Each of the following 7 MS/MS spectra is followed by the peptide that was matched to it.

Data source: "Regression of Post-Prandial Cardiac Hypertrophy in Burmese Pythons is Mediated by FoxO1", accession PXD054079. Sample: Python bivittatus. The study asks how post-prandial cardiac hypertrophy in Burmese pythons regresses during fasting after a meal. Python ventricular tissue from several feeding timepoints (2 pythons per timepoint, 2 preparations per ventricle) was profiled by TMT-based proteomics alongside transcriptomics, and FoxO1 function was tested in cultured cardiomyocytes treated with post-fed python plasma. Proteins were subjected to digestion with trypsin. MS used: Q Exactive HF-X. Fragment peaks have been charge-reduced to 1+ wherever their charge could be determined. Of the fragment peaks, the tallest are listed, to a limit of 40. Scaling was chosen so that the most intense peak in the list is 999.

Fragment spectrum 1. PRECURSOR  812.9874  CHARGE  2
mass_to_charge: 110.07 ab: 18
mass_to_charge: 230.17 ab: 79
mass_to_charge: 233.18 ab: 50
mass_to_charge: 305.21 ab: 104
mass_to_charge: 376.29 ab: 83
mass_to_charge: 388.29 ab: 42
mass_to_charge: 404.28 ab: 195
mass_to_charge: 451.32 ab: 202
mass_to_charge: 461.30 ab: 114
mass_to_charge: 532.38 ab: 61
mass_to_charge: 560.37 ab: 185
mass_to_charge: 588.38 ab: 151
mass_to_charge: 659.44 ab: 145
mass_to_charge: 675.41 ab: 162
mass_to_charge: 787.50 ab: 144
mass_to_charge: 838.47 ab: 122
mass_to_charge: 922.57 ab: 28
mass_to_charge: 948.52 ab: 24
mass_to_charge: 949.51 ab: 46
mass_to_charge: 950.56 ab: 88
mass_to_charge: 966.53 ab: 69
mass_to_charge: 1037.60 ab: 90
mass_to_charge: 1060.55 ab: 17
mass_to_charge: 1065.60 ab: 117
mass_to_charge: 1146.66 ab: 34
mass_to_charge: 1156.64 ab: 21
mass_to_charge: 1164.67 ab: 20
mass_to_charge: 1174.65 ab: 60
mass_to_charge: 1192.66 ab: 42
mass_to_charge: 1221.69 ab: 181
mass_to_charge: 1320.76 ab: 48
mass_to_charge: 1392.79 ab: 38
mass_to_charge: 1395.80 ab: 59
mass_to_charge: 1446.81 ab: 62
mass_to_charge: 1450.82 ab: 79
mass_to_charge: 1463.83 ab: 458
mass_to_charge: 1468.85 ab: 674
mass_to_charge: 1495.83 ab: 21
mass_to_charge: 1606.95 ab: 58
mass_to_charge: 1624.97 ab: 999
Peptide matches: {"(tmtpro)-VGVVQYSHK(tmtpro)": 0.99}
Precursor mass error: +0.5 ppm
Peaks accounted for:
Imm-H: 110.07
tag ion: 305.21
a1: 376.29
b1: 404.28
y1: 451.32
b2: 461.30
a3: 532.38
b3: 560.37
y2: 588.38
b4: 659.44
y3: 675.41
b5: 787.50
y4: 838.47
a6: 922.57
y5-H2O: 948.52
y5-NH3: 949.51
b6: 950.56
y5: 966.53
b7: 1037.60
y6: 1065.60
y7-H2O: 1146.66
b8-H2O: 1156.64
y7: 1164.67
b8: 1174.65
y8: 1221.69
prec: 1624.97

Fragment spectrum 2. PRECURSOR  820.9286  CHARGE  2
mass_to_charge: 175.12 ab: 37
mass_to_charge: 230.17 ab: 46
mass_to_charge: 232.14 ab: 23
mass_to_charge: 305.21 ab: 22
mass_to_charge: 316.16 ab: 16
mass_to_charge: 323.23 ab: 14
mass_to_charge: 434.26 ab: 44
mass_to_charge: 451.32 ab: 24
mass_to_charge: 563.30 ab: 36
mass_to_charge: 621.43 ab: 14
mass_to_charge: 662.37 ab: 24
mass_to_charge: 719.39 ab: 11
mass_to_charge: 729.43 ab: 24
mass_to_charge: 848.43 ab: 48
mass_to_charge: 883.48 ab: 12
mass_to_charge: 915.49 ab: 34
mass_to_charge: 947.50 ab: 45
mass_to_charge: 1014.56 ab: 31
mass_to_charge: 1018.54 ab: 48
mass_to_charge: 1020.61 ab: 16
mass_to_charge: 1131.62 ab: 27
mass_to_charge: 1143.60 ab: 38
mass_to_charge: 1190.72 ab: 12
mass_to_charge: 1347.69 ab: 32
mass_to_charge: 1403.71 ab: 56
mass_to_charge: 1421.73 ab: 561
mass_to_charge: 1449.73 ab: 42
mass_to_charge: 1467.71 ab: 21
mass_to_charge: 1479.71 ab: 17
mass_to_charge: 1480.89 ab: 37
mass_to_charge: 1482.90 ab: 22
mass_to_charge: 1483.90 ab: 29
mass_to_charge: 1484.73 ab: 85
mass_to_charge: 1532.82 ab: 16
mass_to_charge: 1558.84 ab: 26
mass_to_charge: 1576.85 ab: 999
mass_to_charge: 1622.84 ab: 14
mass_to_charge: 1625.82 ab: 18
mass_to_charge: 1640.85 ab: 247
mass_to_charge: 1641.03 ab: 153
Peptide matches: {"(tmtpro)-EEVGEVALSTM(ox)R": 0.90}
Precursor mass error: +0.9 ppm
Peaks accounted for:
y1: 175.12
tag ion: 305.21
b1: 434.26
b2: 563.30
b3: 662.37
b4: 719.39
y7-CH4SO: 729.43
b5: 848.43
y9-CH4SO: 915.49
b6: 947.50
y10-CH4SO: 1014.56
b7: 1018.54
b8: 1131.62
y11-CH4SO: 1143.60
prec: 1640.85

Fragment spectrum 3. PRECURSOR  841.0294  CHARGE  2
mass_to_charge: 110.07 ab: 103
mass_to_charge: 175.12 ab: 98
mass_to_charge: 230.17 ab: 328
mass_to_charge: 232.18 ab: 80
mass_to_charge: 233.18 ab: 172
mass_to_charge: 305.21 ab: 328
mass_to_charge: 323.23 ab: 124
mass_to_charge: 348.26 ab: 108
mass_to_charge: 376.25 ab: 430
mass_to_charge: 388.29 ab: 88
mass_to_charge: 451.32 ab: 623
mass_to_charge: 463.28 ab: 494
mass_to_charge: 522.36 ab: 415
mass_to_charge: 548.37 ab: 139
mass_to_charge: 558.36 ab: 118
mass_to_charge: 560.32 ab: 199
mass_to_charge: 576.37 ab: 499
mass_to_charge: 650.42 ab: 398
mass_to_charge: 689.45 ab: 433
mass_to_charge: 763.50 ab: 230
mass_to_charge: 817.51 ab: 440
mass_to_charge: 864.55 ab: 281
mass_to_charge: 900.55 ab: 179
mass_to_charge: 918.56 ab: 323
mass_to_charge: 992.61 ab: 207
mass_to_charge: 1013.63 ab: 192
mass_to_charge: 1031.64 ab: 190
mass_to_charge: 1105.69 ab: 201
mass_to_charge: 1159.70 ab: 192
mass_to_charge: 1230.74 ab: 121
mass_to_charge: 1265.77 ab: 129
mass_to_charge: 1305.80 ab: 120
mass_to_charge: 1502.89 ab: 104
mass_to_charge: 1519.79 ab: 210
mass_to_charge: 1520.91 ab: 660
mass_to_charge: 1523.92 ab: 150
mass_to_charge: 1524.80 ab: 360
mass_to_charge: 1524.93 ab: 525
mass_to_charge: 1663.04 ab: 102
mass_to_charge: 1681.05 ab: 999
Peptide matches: {"(tmtpro)-ASILQTIQAK(tmtpro)": 0.99}
Precursor mass error: +0.7 ppm
Peaks accounted for:
tag ion: 305.21
a1: 348.26
b1: 376.25
y1: 451.32
b2: 463.28
y2: 522.36
a3: 548.37
b3-H2O: 558.36
b3: 576.37
y3: 650.42
b4: 689.45
y4: 763.50
b5: 817.51
y5: 864.55
b6-H2O: 900.55
b6: 918.56
y6: 992.61
b7-H2O: 1013.63
b7: 1031.64
y7: 1105.69
b8: 1159.70
b9: 1230.74
y9: 1305.80
prec: 1681.05

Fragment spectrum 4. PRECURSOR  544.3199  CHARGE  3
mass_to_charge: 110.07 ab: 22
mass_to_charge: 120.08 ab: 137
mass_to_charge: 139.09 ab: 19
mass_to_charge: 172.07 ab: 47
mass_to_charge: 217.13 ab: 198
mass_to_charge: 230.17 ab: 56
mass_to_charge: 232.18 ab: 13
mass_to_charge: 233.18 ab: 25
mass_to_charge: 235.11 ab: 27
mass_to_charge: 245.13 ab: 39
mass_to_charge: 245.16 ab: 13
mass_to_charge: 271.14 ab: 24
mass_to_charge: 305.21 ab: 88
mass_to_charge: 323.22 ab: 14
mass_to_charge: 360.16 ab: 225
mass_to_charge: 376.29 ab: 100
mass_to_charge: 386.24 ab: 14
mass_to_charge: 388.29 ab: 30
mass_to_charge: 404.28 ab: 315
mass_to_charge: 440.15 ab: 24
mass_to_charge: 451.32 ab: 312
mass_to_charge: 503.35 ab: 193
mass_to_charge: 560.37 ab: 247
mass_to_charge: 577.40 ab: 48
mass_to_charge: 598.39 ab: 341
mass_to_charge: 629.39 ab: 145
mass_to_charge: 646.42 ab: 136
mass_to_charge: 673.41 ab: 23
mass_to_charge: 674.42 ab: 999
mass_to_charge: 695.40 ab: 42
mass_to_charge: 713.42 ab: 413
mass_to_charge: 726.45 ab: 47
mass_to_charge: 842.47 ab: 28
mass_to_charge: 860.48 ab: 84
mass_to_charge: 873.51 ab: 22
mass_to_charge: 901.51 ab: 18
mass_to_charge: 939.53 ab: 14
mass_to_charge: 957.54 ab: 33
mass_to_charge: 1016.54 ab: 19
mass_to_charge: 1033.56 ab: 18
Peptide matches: {"(tmtpro)-VVGNPFDFK(tmtpro)": 0.99}
Precursor mass error: +0.2 ppm
Peaks accounted for:
Imm-F: 120.08
internal GN: 172.07
internal PF-CO: 217.13
internal PF: 245.13
internal VGN: 271.14
tag ion: 305.21
internal PFD: 360.16
a1: 376.29
b1: 404.28
y1: 451.32
b2: 503.35
b3: 560.37
y2: 598.39
a4: 646.42
b4: 674.42
y3-H2O: 695.40
y3: 713.42
y4-H2O: 842.47
y4: 860.48
b6-NH3: 901.51
y5-H2O: 939.53
y5: 957.54
b7-NH3: 1016.54
b7: 1033.56

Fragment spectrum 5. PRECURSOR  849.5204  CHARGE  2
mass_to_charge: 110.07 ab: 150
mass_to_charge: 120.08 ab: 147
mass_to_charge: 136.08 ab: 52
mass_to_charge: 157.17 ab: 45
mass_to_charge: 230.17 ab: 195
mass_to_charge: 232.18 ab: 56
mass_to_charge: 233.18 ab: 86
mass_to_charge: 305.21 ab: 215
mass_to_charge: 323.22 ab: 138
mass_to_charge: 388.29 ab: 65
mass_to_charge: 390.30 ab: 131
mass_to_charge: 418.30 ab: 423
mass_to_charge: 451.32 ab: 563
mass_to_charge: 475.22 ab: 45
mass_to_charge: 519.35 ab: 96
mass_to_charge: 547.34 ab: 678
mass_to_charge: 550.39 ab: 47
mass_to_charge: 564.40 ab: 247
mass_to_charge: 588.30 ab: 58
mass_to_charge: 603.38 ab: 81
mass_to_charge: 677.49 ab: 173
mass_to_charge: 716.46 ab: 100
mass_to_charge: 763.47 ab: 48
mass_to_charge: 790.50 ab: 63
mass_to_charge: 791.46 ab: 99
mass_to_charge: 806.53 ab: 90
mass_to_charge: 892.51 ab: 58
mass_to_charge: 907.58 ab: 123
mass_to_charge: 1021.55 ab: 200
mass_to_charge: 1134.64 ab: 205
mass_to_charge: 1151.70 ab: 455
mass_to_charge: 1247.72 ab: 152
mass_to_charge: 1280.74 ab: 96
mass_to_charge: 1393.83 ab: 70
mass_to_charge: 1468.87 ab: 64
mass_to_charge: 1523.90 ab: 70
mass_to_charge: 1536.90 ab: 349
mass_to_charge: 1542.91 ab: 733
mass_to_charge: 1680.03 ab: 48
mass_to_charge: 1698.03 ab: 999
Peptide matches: {"(tmtpro)-LEPFTELLK(tmtpro)": 0.99}
Precursor mass error: +0.1 ppm
Peaks accounted for:
Imm-F: 120.08
tag ion: 305.21
a1: 390.30
b1: 418.30
y1: 451.32
internal EPFT: 475.22
a2: 519.35
b2: 547.34
y2: 564.40
internal PFTEL: 588.30
y3: 677.49
a4: 763.47
b4: 791.46
y4: 806.53
b5: 892.51
y5: 907.58
b6: 1021.55
b7: 1134.64
y7: 1151.70
b8: 1247.72
y8: 1280.74
prec: 1698.03

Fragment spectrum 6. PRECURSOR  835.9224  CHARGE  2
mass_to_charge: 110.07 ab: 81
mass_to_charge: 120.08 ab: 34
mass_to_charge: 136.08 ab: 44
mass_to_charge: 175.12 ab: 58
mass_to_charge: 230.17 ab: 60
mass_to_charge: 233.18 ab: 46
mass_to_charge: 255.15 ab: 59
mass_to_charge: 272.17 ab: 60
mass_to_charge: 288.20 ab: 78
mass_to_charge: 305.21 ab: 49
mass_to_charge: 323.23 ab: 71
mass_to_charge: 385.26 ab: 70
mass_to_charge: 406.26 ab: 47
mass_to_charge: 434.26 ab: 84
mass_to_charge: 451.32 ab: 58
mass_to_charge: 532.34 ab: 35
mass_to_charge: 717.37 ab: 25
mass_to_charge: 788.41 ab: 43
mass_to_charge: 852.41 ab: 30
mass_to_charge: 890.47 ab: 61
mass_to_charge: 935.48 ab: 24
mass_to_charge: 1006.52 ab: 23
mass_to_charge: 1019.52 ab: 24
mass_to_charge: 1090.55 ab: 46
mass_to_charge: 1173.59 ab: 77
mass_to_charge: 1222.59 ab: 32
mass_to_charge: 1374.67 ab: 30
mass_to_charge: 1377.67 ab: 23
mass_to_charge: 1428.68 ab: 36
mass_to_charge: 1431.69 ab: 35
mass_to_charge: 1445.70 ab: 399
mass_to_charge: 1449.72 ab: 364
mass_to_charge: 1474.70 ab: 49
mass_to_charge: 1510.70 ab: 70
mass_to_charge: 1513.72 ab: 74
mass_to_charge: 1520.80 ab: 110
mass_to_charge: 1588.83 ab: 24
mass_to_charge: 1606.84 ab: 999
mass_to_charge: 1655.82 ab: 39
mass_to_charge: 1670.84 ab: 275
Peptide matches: {"(tmtpro)-EM(ox)AEAFASEIPR": 0.90}
Precursor mass error: -0.2 ppm
Peaks accounted for:
Imm-F: 120.08
y1: 175.12
y2-NH3: 255.15
y2: 272.17
tag ion: 305.21
y3: 385.26
a1: 406.26
b1: 434.26
b4-CH4SO: 717.37
b5-CH4SO: 788.41
b5: 852.41
y8: 890.47
b6-CH4SO: 935.48
b7-CH4SO: 1006.52
y9: 1019.52
y10: 1090.55
y11-CH4SO: 1173.59
b9-CH4SO: 1222.59
prec: 1670.84

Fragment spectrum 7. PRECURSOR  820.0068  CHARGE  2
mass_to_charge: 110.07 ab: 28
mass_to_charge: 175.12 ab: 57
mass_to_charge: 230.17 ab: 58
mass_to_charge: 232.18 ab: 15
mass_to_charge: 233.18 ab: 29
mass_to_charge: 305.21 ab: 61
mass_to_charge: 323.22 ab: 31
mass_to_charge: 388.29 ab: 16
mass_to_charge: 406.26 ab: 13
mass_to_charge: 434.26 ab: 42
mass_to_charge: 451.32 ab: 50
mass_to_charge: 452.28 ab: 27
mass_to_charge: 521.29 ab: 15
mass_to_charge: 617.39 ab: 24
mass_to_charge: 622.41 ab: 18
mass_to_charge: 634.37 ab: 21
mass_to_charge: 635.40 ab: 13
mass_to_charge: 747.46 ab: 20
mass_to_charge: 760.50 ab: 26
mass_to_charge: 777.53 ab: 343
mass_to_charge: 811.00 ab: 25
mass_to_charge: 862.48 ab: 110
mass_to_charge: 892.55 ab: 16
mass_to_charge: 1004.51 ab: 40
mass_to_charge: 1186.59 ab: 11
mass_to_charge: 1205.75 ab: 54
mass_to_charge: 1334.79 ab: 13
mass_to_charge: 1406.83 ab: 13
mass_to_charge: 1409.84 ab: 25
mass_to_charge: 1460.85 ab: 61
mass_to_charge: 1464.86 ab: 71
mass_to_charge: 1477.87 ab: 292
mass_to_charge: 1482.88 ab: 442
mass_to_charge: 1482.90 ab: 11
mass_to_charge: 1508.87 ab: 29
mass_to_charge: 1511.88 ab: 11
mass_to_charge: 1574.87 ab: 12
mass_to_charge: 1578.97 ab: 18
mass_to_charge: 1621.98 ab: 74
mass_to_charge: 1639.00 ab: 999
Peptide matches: {"(tmtpro)-ESLIDGIK(tmtpro)R": 0.85, "(tmtpro)-ESILDGLK(tmtpro)R": 0.15}
I/L variants: identical fragment masses.
Precursor mass error: +1.8 ppm
Peaks accounted for, taking the likeliest candidate:
y1: 175.12
tag ion: 305.21
a1: 406.26
b1: 434.26
b2: 521.29
b3: 634.37
b4: 747.46
y4-NH3: 760.50
y4: 777.53
prec-H2O 2+: 811.00
b5: 862.48
y5: 892.55
y8: 1205.75
prec: 1639.00